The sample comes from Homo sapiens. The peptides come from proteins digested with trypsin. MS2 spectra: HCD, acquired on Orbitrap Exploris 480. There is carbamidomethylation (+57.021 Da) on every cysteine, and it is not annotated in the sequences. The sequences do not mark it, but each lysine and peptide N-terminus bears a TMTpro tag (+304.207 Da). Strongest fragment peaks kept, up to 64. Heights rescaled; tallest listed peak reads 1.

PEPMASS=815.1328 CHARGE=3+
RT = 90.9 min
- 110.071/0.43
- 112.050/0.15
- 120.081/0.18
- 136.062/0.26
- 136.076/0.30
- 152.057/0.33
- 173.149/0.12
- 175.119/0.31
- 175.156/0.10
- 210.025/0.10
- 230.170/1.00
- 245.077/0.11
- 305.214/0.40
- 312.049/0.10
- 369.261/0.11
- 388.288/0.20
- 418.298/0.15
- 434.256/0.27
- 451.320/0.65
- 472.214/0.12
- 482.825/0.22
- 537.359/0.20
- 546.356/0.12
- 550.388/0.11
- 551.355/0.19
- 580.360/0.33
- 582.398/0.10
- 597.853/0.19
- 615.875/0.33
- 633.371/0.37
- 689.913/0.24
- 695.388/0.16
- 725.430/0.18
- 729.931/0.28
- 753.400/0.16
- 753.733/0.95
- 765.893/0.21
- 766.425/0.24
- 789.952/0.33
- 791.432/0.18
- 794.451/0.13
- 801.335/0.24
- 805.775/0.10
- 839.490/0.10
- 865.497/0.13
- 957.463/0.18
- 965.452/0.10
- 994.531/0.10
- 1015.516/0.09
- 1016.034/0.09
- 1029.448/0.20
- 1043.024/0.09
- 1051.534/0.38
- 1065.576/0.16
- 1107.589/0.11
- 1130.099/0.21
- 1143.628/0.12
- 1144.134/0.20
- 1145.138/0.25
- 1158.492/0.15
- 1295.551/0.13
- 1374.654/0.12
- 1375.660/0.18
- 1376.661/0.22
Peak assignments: 451.320 [y1 +K], 580.360 [y2 +E], 695.388 [y3 +D], 766.425 [y4 +A], 865.497 [y5 +V], 994.531 [y6 +E], 1065.576 [y7 +A], 434.256 [b1 +E], 597.853 [b6++], 633.371 [b7++ +A], 689.913 [b8++ +L], 725.430 [b9++ +A], 789.952 [b10++ +E], 839.490 [b11++ +V], 305.214 [intact tag]
Candidate peptides:
1. EAGKEAALAEVADEK | near certain
Modified residues: only the fixed ones; Precursor mass error: -0.9 ppm; Intensity explained: 27%; Backbone bonds with an ion: 10 of 14; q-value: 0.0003; Residues the ladder does not order: A2-A6